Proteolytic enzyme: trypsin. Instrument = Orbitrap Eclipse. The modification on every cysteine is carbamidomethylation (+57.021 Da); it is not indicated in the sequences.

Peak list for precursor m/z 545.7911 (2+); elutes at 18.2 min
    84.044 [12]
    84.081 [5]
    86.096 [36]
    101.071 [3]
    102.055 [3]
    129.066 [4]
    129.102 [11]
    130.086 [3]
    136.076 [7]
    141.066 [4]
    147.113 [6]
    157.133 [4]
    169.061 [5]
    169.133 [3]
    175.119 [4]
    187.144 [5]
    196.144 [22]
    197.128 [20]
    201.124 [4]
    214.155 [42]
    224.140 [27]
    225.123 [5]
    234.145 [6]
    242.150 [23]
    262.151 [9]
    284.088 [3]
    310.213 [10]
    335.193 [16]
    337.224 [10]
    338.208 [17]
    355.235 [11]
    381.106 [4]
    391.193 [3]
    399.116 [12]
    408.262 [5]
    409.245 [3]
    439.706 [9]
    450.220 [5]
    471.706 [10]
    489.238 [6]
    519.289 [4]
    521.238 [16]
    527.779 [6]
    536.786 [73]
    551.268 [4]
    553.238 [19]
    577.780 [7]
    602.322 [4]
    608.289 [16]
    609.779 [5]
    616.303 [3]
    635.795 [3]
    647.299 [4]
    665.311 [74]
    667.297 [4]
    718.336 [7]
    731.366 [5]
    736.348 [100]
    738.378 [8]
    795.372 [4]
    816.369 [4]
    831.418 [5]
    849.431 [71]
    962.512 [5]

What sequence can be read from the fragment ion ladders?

The 2+ precursor ion, m/z 545.7911, has neutral mass 1089.568 Da.

y ladder as read from the C-terminus, with water plus a proton (19.018) as the base:
y1 147.113: +128.095 = K
y2 234.145: +87.032 = S
y3 335.193: +101.048 = T
y4 450.220: +115.027 = D
y5 551.268: +101.048 = T
y6 608.289: +57.021 = G
y7 665.311: +57.022 = G
y8 736.348: +71.037 = A
y9 849.431: +113.083 = L/I
y10 962.512: +113.081 = L/I
From the last y ion to the intact peptide (MH+): 128.06 = Q

The b-ion series, read from the N-terminus, with a start of 1.007 (one proton):
b2 242.150: +241.143 = a gap that could be L/I + Q
b3 355.235: +113.085 = L/I

Calculated mass 1089.567 Da; matched peptide QLIAGGTDTSK. The masses do not tell L from I, so that choice is not read from the ladders.

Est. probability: 0.99
Assigned peaks: y8 736.348, y7 665.311, parent-H2O^2 536.786, y9 849.431, a2 214.155, Imm-L/I 86.096, b2-H2O 224.140, b2 242.150, b3-NH3 338.208, y3 335.193, y6 608.289, Imm-Q-NH3 84.044, b3 355.235, y1-H2O 129.102, b3-H2O 337.224, b8-H2O 738.378, y8-H2O 718.336, y2 234.145, y1 147.113, Imm-K-NH3 84.081, b2-NH3 225.123, y10 962.512, y4 450.220, b4-H2O 408.262, y9-H2O 831.418, y5 551.268, int AG 129.066, y7-H2O 647.299, a1 101.071, y1-NH3 130.086, b4-NH3 409.245